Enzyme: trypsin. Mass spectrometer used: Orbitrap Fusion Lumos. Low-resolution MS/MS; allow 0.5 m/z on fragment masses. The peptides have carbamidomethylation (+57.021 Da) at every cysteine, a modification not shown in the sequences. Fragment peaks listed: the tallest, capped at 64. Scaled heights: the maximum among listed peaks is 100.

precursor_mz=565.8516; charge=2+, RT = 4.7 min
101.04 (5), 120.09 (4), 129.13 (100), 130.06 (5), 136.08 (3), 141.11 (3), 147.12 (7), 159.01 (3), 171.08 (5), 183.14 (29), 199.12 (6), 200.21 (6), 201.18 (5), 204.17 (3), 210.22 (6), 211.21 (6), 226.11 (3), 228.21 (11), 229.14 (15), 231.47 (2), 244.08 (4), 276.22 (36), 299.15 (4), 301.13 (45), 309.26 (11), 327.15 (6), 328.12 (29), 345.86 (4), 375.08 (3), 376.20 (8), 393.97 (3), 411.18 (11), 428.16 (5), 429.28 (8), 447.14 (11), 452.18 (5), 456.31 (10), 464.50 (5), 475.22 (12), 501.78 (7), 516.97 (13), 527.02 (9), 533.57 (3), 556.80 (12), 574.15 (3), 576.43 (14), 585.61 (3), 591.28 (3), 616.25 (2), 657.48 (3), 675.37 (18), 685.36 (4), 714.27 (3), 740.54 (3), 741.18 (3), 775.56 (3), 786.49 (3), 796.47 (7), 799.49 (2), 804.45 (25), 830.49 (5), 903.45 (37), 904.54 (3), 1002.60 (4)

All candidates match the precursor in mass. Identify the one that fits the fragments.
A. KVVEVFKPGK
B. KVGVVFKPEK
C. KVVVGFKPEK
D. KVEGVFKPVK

KVVEVFKPGK, candidate A.

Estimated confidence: very high
Identified fragments:
ion	m/z
y_1-H2O	129.13
y_3	301.13
y_8	903.45
y_7	804.45
y_6	675.37
y_5	576.43
precursor-H2O++	556.80
y_4-H2O	411.18
b_2	228.21
b_3-H2O	309.26
b_4	456.31
y_4	429.28
y_9++	501.78
y_1	147.12
b_2-NH3	211.21
b_2-H2O	210.22
b_3	327.15
a_1	101.04
b_7	830.49
imm F	120.09
y_9	1002.60
a_3	299.15
b_6-NH3	685.36
y_7-H2O	786.49
y_8 isotope	904.54
y_2	204.17